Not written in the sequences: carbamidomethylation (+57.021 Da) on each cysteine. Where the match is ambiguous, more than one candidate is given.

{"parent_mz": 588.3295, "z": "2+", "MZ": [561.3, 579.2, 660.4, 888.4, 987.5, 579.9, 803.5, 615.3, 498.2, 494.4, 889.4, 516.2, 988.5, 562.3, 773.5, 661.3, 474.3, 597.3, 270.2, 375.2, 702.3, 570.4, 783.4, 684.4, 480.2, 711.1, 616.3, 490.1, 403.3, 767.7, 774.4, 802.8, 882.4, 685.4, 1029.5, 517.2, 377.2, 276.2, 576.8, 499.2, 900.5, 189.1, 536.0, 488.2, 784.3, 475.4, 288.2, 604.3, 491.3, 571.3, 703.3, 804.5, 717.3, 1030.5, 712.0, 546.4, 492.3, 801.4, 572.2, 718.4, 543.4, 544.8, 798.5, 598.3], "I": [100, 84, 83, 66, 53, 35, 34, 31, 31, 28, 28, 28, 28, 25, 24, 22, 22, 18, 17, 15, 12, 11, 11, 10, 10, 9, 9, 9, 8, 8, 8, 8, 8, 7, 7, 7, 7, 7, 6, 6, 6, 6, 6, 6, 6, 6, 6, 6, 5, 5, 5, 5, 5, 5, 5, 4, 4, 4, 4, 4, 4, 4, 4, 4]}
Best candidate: STVDLVSVVEK (99%)
Modifications: none; Elemental formula: C51H90N12O19; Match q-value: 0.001; Termini: one end was not made by the enzyme; Residues whose order the peaks leave open: none
Peak assignments: 189.1: b2 | 270.2: b3-18 | 276.2: y2 | 288.2: b3 | 375.2: y3 | 403.3: b4 | 474.3: y4 | 475.4: y4+i | 488.2: a5 | 494.4: y9^2 | 498.2: b5-18 | 499.2: b5-18+i | 516.2: b5 | 517.2: b5+i | 543.4: y5-18 | 544.8: y10^2 | 561.3: y5 | 562.3: y5+i | 579.2: prec-18^2 | 597.3: b6-18 | 598.3: b6-18+i | 615.3: b6 | 616.3: b6+i | 660.4: y6 | 661.3: y6+i | 684.4: b7-18 | 702.3: b7 | 703.3: b7+i | 773.5: y7 | 774.4: y7+i | 783.4: b8-18 | 784.3: b8-18+i | 801.4: b8 | 882.4: b9-18 | 888.4: y8 | 889.4: y8+i | 900.5: b9 | 987.5: y9 | 988.5: y9+i | 1029.5: b10 | 1030.5: b10+i

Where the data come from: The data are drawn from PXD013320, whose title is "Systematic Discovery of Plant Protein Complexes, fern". Sample species: Ceratopteris richardii. The sample: run type: fraction series; material: frond extract; extract: native extract, size exclusion chromatography. Proteins were digested with trypsin. These spectra were measured on Orbitrap Fusion. Fragment masses are of low resolution, good to about 0.5 m/z.